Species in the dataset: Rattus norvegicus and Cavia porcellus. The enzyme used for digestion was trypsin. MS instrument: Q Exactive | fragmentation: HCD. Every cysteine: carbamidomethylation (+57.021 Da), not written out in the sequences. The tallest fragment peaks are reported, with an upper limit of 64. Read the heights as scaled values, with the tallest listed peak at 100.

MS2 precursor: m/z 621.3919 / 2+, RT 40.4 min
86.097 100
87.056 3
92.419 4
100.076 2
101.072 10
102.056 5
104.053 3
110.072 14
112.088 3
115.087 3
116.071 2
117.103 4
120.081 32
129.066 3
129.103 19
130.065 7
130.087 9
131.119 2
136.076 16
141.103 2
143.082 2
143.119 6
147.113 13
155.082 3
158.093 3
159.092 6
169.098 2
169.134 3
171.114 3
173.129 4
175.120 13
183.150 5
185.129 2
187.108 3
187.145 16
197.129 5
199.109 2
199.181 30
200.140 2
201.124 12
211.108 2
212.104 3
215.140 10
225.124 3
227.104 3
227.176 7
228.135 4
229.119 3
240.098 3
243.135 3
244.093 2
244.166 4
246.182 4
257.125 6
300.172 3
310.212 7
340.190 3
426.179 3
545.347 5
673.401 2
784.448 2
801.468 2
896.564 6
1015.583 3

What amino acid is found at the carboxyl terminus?
Lysine, K.

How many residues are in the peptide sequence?
The peptide is 10 residues long.

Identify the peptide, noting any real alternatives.
LITIQQWLVK - almost certain, 99%

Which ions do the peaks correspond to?
147.11: y1 +K, 246.18: y2 +V, 545.35: y4 +WL, 673.40: y5 +Q, 801.47: y6 +Q, 227.18: b2 +LI, 129.10: y1-H2O, 130.09: y1-NH3, 310.21: b3-H2O, 199.18: a2, 187.15: int(IT-CO), 197.13: int(IT-H2O), 215.14: int(IT), 257.13: int(QQ), 300.17: int(WL), 86.10: immonium L/I, 101.07: immonium Q, 159.09: immonium W